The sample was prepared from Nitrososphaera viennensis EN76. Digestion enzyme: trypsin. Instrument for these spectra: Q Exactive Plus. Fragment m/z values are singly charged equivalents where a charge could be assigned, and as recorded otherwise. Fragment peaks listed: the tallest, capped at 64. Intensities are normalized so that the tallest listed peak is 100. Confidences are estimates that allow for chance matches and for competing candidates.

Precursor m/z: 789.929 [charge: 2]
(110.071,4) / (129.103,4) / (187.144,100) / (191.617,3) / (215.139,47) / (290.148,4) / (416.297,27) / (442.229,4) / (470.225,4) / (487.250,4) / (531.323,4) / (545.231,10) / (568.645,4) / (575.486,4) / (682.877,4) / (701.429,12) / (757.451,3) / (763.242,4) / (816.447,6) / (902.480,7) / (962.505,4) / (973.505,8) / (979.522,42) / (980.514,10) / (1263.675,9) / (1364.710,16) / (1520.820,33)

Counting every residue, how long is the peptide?
The peptide has 14 residues.

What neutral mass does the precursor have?
Take the m/z, subtract 1.00728, multiply what remains by 2, and you get 1577.843 Da.

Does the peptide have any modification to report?
None.

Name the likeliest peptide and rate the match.
TLTGNIYDGLDLRK (very high)

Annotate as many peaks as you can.
416.297: y3, 531.323: y4, 701.429: y6, 816.447: y7, 979.522: y8, 1263.675: y11, 1364.710: y12, 215.139: b2, 487.250: b5, 129.103: y1-H2O, 470.225: b5-NH3, 187.144: a2

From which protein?
GCN5-related N-acetyltransferase (NVIE_016010, A0A060HK15), residues 176 to 189.

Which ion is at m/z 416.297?
m/z 416.297 = y3; the last 3 residues (LRK), charge 1+.

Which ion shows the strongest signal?
mz=187.144; ion=a2; description=the first 2 residues (TL), charge 1+, minus CO